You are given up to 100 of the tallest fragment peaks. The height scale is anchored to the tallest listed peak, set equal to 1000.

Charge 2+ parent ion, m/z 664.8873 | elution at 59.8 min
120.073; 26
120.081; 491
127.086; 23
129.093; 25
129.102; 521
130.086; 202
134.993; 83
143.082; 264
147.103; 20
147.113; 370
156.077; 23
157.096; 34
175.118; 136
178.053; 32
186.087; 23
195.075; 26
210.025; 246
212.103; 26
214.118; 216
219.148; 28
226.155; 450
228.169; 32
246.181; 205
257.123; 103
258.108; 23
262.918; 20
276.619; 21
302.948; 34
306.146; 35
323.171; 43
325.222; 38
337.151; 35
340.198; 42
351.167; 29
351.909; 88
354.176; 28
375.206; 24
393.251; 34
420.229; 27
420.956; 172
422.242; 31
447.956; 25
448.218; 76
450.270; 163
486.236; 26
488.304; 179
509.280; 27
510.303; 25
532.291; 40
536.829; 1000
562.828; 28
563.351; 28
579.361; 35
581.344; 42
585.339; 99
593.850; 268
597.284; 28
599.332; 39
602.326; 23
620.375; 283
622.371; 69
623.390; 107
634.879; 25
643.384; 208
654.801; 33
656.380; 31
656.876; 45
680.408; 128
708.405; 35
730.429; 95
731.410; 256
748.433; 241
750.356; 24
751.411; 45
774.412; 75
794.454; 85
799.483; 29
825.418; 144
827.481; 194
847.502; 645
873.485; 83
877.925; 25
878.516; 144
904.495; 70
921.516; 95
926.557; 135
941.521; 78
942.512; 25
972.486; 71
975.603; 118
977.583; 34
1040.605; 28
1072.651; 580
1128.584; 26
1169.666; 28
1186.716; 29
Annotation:
mz,ion
147.113,y1 +K
246.181,y2 +V
393.251,y3 +F
450.270,y4 +G
563.351,y5 +L
620.375,y6 +G
748.433,y7 +Q
847.502,y8 +V
975.603,y9 +K
488.304,y9^2
1072.651,y10 +P
536.829,y10^2
593.850,y11^2 +N
143.082,b1 +[Carbamyl]-V
257.123,b2 +N
354.176,b3 +P
581.344,b5 +KV
129.102,y1-H2O
130.086,y1-NH3
228.169,y2-H2O
731.410,y7-NH3
1169.666,y11-NH3
585.339,y11-NH3^2
337.151,b3-NH3
375.206,b7-NH3^2
656.380,precursor-NH3^2
186.087,int QG
212.103,int NP
226.155,int PK
325.222,int PKV
340.198,int NPK
510.303,int PKVQG
623.390,int PKVQGL
120.081,F immonium
656.876,precursor-NH3^2+i
Assignment: [Carbamyl]-VNPKVQGLGFVK
Est. probability: 0.90
Formula: C61H101N17O16
Bonds covered: 11 of 11
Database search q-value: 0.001
From protein: Auxin-responsive protein IAA12 (IAA12, Q38830)
Location: 117-128
Organism: Arabidopsis thaliana
Neutral mass: 1327.760 Da
Order not fixed by the main ion series: none

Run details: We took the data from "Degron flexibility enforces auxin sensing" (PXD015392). The sample is from Arabidopsis thaliana. In vitro reconstitution of auxin-triggered, SCF-TIR1-dependent ubiquitylation of the Arabidopsis AUX/IAA proteins IAA7 and IAA12, analysed by LC-MS to map ubiquitylated lysines. Related experiments use DSBU crosslinking mass spectrometry of TIR1-AUX/IAA complexes with and without auxin. Protease: trypsin. Data were collected on Q Exactive Plus.